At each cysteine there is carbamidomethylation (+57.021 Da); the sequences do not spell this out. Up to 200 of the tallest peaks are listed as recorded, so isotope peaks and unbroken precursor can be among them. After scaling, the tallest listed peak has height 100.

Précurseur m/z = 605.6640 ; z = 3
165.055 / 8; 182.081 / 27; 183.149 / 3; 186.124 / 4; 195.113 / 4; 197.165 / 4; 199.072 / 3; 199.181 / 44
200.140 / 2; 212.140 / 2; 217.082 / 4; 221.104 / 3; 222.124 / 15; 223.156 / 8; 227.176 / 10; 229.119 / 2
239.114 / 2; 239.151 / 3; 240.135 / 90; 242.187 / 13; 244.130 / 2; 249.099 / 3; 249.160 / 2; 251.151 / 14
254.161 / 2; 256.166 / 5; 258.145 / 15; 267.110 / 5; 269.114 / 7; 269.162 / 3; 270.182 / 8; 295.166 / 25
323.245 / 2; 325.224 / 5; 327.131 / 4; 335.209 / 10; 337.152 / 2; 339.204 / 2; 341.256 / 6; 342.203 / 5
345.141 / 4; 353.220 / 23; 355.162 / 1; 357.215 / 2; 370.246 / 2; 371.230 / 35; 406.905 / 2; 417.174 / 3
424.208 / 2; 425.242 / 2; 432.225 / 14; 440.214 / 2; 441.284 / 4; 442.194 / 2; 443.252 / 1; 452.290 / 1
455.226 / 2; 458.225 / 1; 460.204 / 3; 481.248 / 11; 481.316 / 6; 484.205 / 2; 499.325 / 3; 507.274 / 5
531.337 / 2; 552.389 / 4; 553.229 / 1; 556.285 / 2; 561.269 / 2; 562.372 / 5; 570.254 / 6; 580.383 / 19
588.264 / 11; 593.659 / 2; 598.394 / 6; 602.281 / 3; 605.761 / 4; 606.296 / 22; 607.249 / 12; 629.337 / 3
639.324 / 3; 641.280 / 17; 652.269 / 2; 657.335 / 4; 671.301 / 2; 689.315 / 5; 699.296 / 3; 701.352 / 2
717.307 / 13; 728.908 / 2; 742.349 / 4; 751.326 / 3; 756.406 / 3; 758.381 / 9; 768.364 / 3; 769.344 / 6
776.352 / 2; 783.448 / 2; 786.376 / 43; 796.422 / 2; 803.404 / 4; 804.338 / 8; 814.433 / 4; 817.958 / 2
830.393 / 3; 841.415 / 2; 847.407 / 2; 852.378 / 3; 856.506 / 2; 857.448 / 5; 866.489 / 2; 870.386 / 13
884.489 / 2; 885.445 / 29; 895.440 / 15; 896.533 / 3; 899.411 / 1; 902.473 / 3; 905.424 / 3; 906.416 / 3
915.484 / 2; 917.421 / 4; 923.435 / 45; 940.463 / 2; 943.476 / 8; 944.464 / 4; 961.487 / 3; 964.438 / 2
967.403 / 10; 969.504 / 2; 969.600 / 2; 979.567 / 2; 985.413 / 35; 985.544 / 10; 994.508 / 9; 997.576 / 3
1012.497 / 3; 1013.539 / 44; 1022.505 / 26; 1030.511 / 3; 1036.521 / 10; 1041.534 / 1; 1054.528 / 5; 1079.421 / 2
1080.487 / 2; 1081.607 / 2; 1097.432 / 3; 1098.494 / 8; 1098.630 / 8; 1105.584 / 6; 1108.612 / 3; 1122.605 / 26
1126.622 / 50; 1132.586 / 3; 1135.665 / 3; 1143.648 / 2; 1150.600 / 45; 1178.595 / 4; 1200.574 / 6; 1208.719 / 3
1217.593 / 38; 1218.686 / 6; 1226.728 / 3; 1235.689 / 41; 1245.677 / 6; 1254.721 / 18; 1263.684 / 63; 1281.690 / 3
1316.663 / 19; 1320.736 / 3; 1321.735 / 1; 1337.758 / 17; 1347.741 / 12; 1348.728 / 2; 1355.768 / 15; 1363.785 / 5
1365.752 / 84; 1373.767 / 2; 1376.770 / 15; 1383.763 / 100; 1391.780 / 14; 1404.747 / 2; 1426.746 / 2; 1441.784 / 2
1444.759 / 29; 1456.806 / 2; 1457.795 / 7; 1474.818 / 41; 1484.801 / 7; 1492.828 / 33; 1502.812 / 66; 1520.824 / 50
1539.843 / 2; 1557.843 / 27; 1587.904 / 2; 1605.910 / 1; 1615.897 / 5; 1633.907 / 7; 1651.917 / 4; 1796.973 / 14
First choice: EKIKVPRTSNTEHLY (99%)
Modifications: none | Chemical formula: C80H131N23O25 | Precursor mass error: +0.8 ppm | Intensity explained: 39% | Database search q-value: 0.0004 | Protein match: Proteasome activator complex subunit 3 (psme-3, Q95PZ7) | Residues the ladder does not order: E1-K2, P6-R7, T8-S9, N10-T11
Assigned peaks:
y1: 182.08
b2-H2O: 240.14
b2: 258.15
y2: 295.17
internal-KVP: 325.22
internal-NTE-H2O: 327.13
internal-IKV: 341.26
internal-NTE: 345.14
b3-H2O: 353.22
b3: 371.23
y3: 432.23
b4-H2O: 481.32
b4: 499.33
internal-PRTSN: 556.29
y4: 561.27
b5-H2O: 580.38
b5: 598.39
internal-PRTSNT: 657.34
y6: 776.35
y8: 964.44
b10-H2O: 1135.67
y10-NH3: 1200.57
y10: 1217.59
a11: 1226.73
b11: 1254.72
y11: 1316.66
a12: 1355.77
b12-H2O: 1365.75
b12: 1383.76
y12-H2O: 1426.75
y12: 1444.76
a13: 1492.83
b13-H2O: 1502.81
b13: 1520.82
y13-H2O: 1539.84
y13: 1557.84
a14: 1605.91
b14-H2O: 1615.90
b14: 1633.91

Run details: The sample comes from Caenorhabditis elegans. Peptides were produced with chymotrypsin as the protease.